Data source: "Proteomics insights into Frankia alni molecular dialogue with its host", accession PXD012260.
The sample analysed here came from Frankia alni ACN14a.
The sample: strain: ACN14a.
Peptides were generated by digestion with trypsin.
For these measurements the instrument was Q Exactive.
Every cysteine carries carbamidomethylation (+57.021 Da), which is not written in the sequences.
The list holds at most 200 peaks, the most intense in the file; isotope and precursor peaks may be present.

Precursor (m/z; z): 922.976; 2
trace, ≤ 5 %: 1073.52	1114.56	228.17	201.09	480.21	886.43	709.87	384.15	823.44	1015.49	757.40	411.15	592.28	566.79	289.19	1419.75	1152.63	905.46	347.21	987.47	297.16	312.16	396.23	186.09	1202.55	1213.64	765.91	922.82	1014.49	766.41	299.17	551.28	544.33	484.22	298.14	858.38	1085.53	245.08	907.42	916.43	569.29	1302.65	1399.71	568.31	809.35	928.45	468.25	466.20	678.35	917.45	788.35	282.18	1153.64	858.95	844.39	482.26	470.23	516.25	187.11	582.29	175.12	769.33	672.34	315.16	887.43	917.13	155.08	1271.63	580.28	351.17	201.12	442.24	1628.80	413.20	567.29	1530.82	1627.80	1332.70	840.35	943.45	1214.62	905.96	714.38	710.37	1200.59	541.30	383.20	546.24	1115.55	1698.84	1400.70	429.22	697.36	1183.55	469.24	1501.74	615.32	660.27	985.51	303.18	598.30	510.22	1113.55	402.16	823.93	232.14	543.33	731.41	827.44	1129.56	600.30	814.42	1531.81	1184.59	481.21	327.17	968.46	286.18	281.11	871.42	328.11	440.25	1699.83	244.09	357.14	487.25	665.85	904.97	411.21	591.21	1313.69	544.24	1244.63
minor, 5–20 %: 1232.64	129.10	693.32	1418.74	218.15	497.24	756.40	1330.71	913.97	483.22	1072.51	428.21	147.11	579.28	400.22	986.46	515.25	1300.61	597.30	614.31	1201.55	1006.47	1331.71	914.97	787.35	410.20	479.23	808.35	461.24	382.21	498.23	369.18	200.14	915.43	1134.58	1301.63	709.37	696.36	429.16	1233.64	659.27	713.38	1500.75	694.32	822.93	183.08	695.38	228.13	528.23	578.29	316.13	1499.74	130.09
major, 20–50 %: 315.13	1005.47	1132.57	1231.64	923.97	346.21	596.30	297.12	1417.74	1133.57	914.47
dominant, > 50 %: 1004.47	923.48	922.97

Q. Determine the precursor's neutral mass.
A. A neutral mass of 1843.937 Da follows from (m/z − 1.00728) × 2.

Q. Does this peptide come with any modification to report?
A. No reportable modification.

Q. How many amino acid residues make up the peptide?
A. Peptide length = 18 residues.

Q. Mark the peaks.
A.
y1-H2O 129.10
y1-NH3 130.09
y1 147.11
b2-H2O 183.08
int AN 186.09
int SV 187.11
y2-H2O 200.14
b2 201.09
y2-NH3 201.12
y2 218.15
int NL 228.13
int VK 228.17
int DGA 244.09
int SVV 286.18
y3 289.19
b3-H2O 297.12
int NLS-H2O 297.16
int ANL 299.17
int PVD 312.16
b3 315.13
int NLS 315.16
b3 13C 316.13
y4 346.21
y4 13C 347.21
a4 400.22
b4-H2O 410.20
b4-H2O 13C 411.21
int PVDT 413.20
b4 428.21
b4 13C 429.22
int KPVD 440.25
y5 461.24
a5 487.25
b5-H2O 497.24
b5 515.25
b5 13C 516.25
int PVDTM 544.24
y11^2 566.79
y11^2 13C 567.29
y6 592.28
b6-H2O 596.30
b6 614.31
b6 13C 615.32
int PVDTMD 659.27
int PVDTMD 13C 660.27
y13^2 665.85
y7 693.32
y7 13C 694.32
b7-H2O 695.38
y14^2 709.37
y14^2 13C 709.87
y14^2 13C2 710.37
b7 713.38
b7 13C 714.38
y15^2 765.91
y15^2 13C 766.41
y8 808.35
y8 13C 809.35
y16^2 822.93
y16^2 13C 823.44
y9 907.42
p-H2O^2 913.97
p-NH3^2 914.47
p-NH3^2 13C 914.97
p^2 922.97
p^2 13C 923.48
p^2 13C2 923.97
y10-H2O 986.46
y10-H2O 13C 987.47
y10 1004.47
y10 13C 1005.47
y10 13C2 1006.47
y11-H2O 1114.56
y11 1132.57
y11 13C 1133.57
y11 13C2 1134.58
b11 1152.63
b11 13C 1153.64
y12 1231.64
y12 13C 1232.64
y12 13C2 1233.64
y13-NH3 1313.69
y13 1330.71
y13 13C 1331.71
y13 13C2 1332.70
y14-H2O 1399.71
y14 1417.74
y14 13C 1418.74
y14 13C2 1419.75
b14 1499.74
b14 13C 1500.75
b14 13C2 1501.74
y15 1530.82
b16 1627.80
b16 13C 1628.80
b17 1698.84

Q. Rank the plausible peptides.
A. EANLSVVKPVDTMDGAAK
How sure: confident
Likely interfering peptide: DETTVVEGSGDPDQIAGR, charge 2, m/z 923.43; its peaks: y1 175.12, y2 232.14, b2 245.08, y3 303.18, b5 546.24, y7 756.40, y8 871.42, y9 928.45, y12 1201.55, y13 1300.61